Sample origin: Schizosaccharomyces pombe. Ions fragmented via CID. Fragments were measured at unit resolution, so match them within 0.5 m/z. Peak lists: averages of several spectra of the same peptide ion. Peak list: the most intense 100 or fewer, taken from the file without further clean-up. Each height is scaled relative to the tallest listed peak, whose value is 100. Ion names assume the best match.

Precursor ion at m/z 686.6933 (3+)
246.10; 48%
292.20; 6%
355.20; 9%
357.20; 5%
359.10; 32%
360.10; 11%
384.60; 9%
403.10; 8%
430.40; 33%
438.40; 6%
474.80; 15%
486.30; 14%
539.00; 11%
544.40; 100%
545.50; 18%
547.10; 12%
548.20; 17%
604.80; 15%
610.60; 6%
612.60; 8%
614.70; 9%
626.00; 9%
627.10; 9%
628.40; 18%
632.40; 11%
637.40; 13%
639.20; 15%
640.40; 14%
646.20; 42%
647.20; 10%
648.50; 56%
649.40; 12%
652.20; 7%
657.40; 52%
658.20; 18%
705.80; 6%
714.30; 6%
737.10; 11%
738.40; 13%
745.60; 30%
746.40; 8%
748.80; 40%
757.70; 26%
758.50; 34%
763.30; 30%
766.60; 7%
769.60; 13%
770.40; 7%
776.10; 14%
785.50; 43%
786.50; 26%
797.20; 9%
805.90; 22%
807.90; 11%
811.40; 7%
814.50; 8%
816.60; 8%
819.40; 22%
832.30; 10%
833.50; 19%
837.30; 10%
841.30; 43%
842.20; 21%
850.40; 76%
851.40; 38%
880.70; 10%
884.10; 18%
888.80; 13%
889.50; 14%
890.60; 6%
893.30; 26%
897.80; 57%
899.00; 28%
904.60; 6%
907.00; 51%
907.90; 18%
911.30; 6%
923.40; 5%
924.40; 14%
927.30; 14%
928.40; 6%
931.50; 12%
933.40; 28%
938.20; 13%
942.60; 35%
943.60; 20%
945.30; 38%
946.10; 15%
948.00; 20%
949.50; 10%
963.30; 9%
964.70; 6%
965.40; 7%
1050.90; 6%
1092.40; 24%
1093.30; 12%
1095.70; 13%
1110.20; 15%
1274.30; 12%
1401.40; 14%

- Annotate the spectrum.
  y3 +IAR (359.10), y4 +A (430.40), y5 +N (544.40), y6 +L (657.40), y7 +Q (785.50), y8^2 +Y (474.80), y9 +F (1095.70), y10^2 +I (604.80), y11^2 +S (648.50), y14^2 +GVV (776.10), y15^2 +S (819.40), y16^2 +F (893.30), b8 (763.30), b12^2 (637.40), b17^2 (907.00), b18^2 +A (942.60), y8-17 (931.50), b4-18 (403.10), b7-18 (646.20), b12-18^2 (628.40), b14-18^2 (748.80), b15-18^2 (805.90), y2 or a3 (246.10), y9^2 or b6-17 (548.20), b9 or b16^2 (850.40), b10 or y18-18^2 (963.30), y3+i (360.10), y5+i (545.50), b7-18+i (647.20), y7+i (786.50)

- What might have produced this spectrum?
  1. DGTFSGVVSIFYQLNAIAR - very high, 99%

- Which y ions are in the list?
  y3, y4, y5, y6, y7, y8, y9, y10, y11, y14, y15 and y16.

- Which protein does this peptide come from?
  Argininosuccinate synthase (arg12, O94354), residues 240 to 258.

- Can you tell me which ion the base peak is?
  mz=544.40; ion=y5; description=the last 5 residues (NAIAR), charge 1+

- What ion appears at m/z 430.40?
  The peak at m/z 430.40 is assigned to y4, which represents the last 4 residues (AIAR), charge 1+.